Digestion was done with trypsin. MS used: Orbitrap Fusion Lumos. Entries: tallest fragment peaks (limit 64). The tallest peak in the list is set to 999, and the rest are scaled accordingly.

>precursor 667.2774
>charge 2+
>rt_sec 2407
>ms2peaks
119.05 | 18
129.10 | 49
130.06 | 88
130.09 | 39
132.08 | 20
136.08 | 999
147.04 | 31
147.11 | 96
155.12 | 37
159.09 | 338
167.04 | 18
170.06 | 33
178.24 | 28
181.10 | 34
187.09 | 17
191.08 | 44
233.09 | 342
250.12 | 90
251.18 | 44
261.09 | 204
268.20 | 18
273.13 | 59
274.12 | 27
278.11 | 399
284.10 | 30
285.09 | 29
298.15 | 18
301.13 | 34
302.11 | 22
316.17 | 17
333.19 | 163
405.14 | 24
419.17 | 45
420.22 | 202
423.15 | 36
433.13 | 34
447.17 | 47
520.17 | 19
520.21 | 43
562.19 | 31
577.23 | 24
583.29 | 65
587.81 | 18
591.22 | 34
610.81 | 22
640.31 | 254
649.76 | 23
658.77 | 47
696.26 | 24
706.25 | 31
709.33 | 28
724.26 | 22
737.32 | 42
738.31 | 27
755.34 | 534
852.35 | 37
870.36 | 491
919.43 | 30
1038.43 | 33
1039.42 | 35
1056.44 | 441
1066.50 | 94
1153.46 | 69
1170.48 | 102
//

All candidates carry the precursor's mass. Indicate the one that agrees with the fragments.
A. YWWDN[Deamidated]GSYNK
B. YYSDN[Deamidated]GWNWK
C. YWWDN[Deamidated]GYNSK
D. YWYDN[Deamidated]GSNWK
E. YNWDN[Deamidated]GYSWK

The peptide is YNWDN[Deamidated]GYSWK (E). The number of matched b and y ions is 2 for A, 3 for B, 2 for C, 3 for D and 10 for E.

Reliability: 99%
Fragment ions: y1 147.11, y2 333.19, y3 420.22, y4 583.29, y5 640.31, y6 755.34, y7 870.36, y8 1056.44, y9 1170.48, b2 278.11, y1-H2O 129.10, y1-NH3 130.09, y2-NH3 316.17, y6-H2O 737.32, y6-NH3 738.31, y7-H2O 852.35, y8-H2O 1038.43, y8-NH3 1039.42, y8-NH3 2+ 520.21, y9-NH3 1153.46, y9-NH3 2+ 577.23, b2-NH3 261.09, b3-NH3 447.17, b4-NH3 562.19, a2 250.12, prec-NH3 2+ 658.77, int. NW-CO 273.13, int. SW 274.12, int. NW 301.13, int. WD 302.11, int. N[Deamidated]GYS 423.15, imm(Y) 136.08, imm(W) 159.09